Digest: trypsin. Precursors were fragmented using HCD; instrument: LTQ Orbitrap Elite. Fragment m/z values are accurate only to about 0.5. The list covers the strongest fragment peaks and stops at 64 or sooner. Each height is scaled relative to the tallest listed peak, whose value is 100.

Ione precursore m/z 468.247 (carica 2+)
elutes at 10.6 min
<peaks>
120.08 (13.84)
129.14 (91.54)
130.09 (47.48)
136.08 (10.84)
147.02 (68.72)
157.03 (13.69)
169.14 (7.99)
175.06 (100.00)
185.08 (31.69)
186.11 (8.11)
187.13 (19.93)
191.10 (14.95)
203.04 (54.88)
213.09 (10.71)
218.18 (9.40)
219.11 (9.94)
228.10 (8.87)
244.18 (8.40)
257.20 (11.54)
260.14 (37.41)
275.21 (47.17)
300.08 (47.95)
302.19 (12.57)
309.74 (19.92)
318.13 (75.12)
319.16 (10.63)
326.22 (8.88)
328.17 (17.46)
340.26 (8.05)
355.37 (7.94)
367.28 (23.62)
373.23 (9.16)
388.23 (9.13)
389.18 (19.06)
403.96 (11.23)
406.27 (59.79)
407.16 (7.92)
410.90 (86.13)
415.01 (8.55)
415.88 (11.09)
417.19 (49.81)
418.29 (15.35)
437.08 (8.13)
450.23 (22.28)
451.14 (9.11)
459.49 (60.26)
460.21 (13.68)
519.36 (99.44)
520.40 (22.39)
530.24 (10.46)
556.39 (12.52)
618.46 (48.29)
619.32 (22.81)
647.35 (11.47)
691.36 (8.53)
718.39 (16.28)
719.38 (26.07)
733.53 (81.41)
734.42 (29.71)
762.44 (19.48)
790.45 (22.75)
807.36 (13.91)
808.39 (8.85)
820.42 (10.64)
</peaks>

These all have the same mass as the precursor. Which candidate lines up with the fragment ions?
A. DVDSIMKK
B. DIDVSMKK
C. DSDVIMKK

C (DSDVIMKK). Matched fragment ions of the b and y series: 9 for A, 6 for B and 15 for C.

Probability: 0.99
Labelled peaks:
y1	147.02
y2	275.21
y3	406.27
y4	519.36
y4^2	260.14
y5	618.46
y5^2	309.74
y6	733.53
y6^2	367.28
y7	820.42
y7^2	410.90
b2	203.04
b3	318.13
b4	417.19
b5	530.24
y1-H2O	129.14
y2-H2O	257.20
y3-H2O	388.23
b2-H2O	185.08
b3-H2O	300.08
a2	175.06
a4 or y3-NH3	389.18
parent-H2O^2	459.49
y3 iso1	407.16
b4 iso1	418.29
y4 iso1	520.40
y5 iso1	619.32
y6 iso1	734.42